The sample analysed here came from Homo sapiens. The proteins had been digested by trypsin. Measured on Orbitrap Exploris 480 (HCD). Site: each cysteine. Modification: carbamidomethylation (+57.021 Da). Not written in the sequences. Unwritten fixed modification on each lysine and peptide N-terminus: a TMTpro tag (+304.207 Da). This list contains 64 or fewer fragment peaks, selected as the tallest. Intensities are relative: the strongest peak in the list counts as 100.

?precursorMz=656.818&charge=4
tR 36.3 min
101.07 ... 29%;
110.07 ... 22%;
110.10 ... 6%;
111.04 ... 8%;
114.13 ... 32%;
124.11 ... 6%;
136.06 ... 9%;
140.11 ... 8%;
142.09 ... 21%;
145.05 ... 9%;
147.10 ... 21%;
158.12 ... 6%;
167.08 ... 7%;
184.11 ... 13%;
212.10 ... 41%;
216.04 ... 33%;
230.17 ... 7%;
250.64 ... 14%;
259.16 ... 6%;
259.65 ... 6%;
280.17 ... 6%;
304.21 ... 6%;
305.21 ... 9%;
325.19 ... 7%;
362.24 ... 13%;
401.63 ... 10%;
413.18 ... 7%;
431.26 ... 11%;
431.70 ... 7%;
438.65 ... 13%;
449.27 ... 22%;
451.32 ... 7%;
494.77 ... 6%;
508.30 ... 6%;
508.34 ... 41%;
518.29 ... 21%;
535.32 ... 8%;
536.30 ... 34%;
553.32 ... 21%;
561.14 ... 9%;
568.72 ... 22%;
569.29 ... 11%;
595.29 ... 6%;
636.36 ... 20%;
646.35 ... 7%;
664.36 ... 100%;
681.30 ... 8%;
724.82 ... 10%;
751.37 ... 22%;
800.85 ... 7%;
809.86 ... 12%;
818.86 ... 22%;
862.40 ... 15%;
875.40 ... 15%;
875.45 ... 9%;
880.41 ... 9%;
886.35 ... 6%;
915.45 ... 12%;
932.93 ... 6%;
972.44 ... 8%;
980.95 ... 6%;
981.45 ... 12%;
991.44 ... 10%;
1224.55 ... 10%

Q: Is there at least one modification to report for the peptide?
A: Yes, it is modified: phosphorylation on Y16.

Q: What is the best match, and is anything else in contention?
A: GSSQPNLSTSHSEQEY(ph)GK (confidence 0.99)

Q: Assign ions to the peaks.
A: 101.07 (imm Q); 110.07 (imm H); 184.11 (int. PN-CO); 212.10 (int. PN); 216.04 (imm Y(ph)); 305.21 (intact tag); 325.19 (int. PNL); 362.24 (b1); 413.18 (int. STSH); 431.26 (b2-H2O); 431.70 (y4-H2O(2+)); 449.27 (b2); 451.32 (y1); 508.30 (a3); 508.34 (y2); 518.29 (b3-H2O); 536.30 (b3); 636.36 (a4); 646.35 (b4-H2O); 664.36 (b4); 681.30 (y8(2+)); 724.82 (y9(2+)); 751.37 (y3); 809.86 (y11-H2O(2+)); 818.86 (y11(2+)); 862.40 (y4-H2O); 875.40 (y12(2+)); 875.45 (b6); 880.41 (y4); 972.44 (y14-NH3(2+)); 980.95 (y14(2+)); 981.45 (y14(2+) M+1); 991.44 (y5-NH3); 1224.55 (y7)

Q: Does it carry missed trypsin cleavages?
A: Count: 0.